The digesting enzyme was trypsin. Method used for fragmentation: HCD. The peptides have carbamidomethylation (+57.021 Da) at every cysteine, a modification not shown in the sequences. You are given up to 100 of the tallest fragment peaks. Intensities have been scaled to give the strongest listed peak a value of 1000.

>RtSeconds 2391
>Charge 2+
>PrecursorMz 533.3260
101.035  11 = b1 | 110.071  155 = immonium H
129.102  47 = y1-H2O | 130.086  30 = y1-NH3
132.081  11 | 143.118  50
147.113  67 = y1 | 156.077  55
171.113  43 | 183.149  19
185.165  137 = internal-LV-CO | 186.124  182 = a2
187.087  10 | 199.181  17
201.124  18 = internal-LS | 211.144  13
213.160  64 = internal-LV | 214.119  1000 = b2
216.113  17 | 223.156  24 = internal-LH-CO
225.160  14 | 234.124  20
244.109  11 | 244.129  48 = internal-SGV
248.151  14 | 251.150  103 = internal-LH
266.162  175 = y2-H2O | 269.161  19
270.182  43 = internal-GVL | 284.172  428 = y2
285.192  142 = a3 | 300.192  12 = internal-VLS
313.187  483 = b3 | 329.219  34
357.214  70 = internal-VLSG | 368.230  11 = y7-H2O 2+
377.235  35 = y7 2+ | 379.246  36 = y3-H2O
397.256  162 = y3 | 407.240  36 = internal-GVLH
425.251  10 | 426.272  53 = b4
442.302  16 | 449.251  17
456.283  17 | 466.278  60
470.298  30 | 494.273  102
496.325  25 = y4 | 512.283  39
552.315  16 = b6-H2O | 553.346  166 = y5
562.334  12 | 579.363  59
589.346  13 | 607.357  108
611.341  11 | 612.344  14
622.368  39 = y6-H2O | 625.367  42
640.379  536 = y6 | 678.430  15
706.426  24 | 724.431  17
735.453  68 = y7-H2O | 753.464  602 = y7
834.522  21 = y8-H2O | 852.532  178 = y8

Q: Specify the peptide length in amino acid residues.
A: A total of 10 residues.

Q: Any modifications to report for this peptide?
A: Yes. On the peptide: carbamylation on the N-terminus.

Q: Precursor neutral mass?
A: 1064.637 Da, found by subtracting 1.00728 from the m/z and multiplying the difference by 2.

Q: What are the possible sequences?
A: (+43.01)-GLVLSGVLHK (0.99)

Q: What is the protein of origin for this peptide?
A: Serpin B3 (SERPINB3, P29508), residues 322 to 331.